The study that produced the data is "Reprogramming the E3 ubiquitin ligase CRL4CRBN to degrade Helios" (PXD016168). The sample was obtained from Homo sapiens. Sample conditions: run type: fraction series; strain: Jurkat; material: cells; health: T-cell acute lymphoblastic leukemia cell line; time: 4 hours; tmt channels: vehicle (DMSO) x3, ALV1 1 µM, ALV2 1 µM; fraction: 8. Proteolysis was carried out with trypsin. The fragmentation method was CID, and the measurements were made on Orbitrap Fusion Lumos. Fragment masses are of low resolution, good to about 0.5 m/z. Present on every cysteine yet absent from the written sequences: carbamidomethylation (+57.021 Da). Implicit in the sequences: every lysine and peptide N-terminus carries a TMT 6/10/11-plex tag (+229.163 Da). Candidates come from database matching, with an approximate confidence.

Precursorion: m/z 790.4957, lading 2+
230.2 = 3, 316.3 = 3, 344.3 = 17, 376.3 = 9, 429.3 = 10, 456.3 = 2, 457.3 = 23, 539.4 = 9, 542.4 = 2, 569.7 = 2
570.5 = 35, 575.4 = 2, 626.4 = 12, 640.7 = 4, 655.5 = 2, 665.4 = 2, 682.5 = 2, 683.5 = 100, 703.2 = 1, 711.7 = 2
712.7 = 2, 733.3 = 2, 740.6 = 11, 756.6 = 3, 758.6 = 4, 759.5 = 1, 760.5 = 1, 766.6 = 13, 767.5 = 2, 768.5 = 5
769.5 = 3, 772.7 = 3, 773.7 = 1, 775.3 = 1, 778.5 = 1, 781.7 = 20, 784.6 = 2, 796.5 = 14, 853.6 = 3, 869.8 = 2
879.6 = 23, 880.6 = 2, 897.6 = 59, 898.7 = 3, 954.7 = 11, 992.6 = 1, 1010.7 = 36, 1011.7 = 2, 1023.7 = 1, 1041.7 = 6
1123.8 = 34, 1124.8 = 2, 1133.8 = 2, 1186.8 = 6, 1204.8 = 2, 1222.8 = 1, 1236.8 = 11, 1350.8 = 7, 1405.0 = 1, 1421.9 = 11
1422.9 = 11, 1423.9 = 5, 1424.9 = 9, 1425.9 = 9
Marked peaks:
376.3,y(1)
539.4,y(2)
626.4,y(3)
796.5,y(5)
897.6,y(6)
1010.7,y(7)
1123.8,y(8)
1236.8,y(9)
344.3,b(1)
457.3,b(2)
570.5,b(3)
784.6,b(5)
954.7,b(7)
1041.7,b(8)
1204.8,b(9)
778.5,y(5)-H2O
992.6,y(7)-H2O
766.6,b(5)-H2O
879.6,b(6)-H2O
1023.7,b(8)-H2O
1186.8,b(9)-H2O
316.3,a(1)
429.3,a(2)
542.4,a(3)
655.5,a(4)
756.6,a(5)
683.5,b(4) or y(4)
781.7,parent-H2O++
898.7,y(6) isotope
1011.7,y(7) isotope
1124.8,y(8) isotope
Likeliest peptide: NILLTIGSYK
Est. probability: 99%
Theoretical neutral mass: 1578.9751 Da
Bond coverage: 8 of 9
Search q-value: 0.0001
Precursor neutral mass: 1578.977 Da